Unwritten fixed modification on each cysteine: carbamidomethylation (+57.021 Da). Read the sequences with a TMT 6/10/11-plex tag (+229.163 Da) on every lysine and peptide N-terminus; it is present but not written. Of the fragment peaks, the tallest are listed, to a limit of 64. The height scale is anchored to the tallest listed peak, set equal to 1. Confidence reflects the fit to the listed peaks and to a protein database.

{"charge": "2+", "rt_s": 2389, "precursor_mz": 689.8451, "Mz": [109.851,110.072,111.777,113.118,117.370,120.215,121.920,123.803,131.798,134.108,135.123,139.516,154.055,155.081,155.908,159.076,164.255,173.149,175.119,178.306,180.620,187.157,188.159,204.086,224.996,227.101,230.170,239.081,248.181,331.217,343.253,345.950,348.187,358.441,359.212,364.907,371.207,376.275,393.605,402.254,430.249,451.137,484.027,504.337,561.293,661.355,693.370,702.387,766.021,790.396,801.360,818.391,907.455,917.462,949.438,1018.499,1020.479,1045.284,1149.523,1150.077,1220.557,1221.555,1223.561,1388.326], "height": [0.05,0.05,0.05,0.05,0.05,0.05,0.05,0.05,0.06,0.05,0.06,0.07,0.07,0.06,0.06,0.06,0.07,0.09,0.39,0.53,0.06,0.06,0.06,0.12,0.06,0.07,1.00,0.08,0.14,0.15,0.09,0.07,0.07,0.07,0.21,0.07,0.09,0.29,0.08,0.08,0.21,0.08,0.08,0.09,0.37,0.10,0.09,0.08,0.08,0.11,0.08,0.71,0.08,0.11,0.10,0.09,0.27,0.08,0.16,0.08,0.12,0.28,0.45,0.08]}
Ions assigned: 175.119 = y1 | 949.438 = y8 | 1020.479 = y9 | 359.212 = b1 | 430.249 = b2 | 561.293 = b3 | 818.391 = b5 | 917.462 = b6 | 1018.499 = b7 | 801.360 = b5-NH3 | 331.217 = a1 | 402.254 = a2 | 790.396 = a5 | 230.170 = intact tag
Top candidate: EAMQEVTGER (99%)
Calculated monoisotopic mass: 1377.6761 Da
Precursor error: -0.3 ppm
Share of listed intensity explained: 44%
Bonds covered: 7 of 9
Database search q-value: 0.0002
From protein: Sucrase-isomaltase, intestinal (Mgam, A0A571BF69)
Location: 1469-1478
Protein's organism: Mus musculus
Precursor neutral mass: 1377.676 Da

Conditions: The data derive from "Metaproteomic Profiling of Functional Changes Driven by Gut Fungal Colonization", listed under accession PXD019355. Material from Mus musculus was analysed. Gnotobiotic mice were colonized with a bacterial consortium, a fungal consortium, both, or kept germ-free to study how gut fungi change the host proteome. Jejunal tissue was analysed with TMT 6-plex labelling, with several samples mixed in each run. Recorded for this sample: material: jejunal tissue. Enzymatic digestion was performed using trypsin. Mass spectrometer: Orbitrap Fusion Lumos. Fragmentation method: HCD.